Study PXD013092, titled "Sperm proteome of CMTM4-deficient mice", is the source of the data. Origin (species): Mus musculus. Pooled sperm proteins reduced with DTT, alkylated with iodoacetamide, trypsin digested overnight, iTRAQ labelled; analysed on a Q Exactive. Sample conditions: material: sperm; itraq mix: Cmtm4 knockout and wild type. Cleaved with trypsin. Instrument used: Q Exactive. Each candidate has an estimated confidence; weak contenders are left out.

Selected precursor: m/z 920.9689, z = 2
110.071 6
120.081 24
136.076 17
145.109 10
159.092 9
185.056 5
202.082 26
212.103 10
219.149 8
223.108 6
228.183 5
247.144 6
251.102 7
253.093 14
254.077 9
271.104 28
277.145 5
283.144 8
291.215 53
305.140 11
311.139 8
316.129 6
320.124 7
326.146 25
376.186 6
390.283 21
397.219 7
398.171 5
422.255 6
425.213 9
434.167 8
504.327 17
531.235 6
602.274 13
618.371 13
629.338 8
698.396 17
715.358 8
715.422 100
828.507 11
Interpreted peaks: {"291.215": "y(1) +K(itraq4)", "390.283": "y(2) +V", "504.327": "y(3) +N", "618.371": "y(4) +N", "715.422": "y(5) +P", "828.507": "y(6) +I", "202.082": "b(2) +NS", "698.396": "y(5)-NH3", "185.056": "b(2)-NH3", "271.104": "b(3)-H2O", "434.167": "b(4)-H2O", "212.103": "PN internal", "219.149": "FV-CO internal", "223.108": "SY-CO internal", "247.144": "FV internal", "251.102": "SY internal", "283.144": "YF-CO internal", "311.139": "YF internal", "316.129": "EW internal", "326.146": "PNN internal", "376.186": "FVE internal", "398.171": "SYF internal", "425.213": "PNNV internal", "120.081": "immonium F", "136.076": "immonium Y", "159.092": "immonium W", "145.109": "whole tag"}
Possible sequences:
- NSSYFVEWIPNNVK(itraq4) 99%
Modifications: an iTRAQ 4-plex tag on K14
Elemental formula: C83[13C]3H125N20[15N]O24
Calculated monoisotopic mass: 1839.9277 Da
Precursor mass error: -2.4 ppm
Intensity explained: 82%
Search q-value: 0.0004
Neutral mass: 1839.923 Da